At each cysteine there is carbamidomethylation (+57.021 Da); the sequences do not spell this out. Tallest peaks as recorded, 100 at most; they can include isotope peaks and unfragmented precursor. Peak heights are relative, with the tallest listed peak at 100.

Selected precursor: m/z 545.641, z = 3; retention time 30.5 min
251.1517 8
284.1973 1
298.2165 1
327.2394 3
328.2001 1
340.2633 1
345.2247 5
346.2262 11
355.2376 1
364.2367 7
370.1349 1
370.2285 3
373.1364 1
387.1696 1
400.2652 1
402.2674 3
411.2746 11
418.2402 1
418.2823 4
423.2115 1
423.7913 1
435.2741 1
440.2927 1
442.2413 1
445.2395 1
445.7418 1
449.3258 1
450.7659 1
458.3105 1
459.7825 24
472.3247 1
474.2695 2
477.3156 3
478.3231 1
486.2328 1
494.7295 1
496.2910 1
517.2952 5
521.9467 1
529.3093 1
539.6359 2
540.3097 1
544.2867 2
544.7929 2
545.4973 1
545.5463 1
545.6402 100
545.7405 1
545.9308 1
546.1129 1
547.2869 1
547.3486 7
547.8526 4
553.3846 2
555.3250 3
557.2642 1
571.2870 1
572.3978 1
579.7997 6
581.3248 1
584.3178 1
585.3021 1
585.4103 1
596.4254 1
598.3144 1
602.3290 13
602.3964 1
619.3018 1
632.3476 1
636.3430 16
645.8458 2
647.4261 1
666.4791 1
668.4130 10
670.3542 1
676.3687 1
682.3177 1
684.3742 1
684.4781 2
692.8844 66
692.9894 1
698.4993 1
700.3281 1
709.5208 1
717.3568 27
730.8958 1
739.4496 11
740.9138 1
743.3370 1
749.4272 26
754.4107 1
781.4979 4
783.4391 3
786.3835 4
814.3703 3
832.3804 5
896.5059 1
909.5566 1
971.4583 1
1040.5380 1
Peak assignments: 345.2247 y3, 474.2695 y4, 602.3290 y5, 717.3568 y6, 832.3804 y7, 579.7997 y10(2+), 636.3430 y11(2+), 692.8844 y12(2+), 749.4272 y13(2+), 251.1517 b2, 364.2367 b3, 477.3156 b4, 647.4261 b6, 402.2674 b7(2+), 459.7825 b8(2+), 517.2952 b9(2+), 581.3248 b10(2+), 645.8458 b11(2+), 730.8958 b13(2+), 328.2001 y3-NH3, 584.3178 y5-H2O, 585.3021 y5-NH3, 700.3281 y6-NH3, 814.3703 y7-H2O, 971.4583 y8-NH3, 486.2328 y8-NH3(2+), 571.2870 y10-NH3(2+), 684.3742 y12-NH3(2+), 740.9138 y13-NH3(2+), 346.2262 b3-H2O, 449.3258 a4, 539.6359 precursor-H2O(3+), 545.6402 precursor(3+), 284.1973 int. LAV, 298.2165 int. LLA, 340.2633 int. LLL, 373.1364 int. DQE, 442.2413 int. AVRN[Deamidated], 478.3231 b4 13C
Leading candidate: HLLLAVRN[Deamidated]DQELGR
Confidence: confident, 99%
PTMs: deamidation on N8
Formula: C70H119N23O22
Calculated mass: 1633.8900 Da
Matched intensity: 76%
Cleavages seen: 11 of 13
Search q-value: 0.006
Precursor neutral mass: 1633.901 Da
Residues whose order the peaks leave open: A5-V6, L12-G13

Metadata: Biological source: Hordeum vulgare. Sample details: strain: Morex. Digest: trypsin. The spectra were recorded on maXis.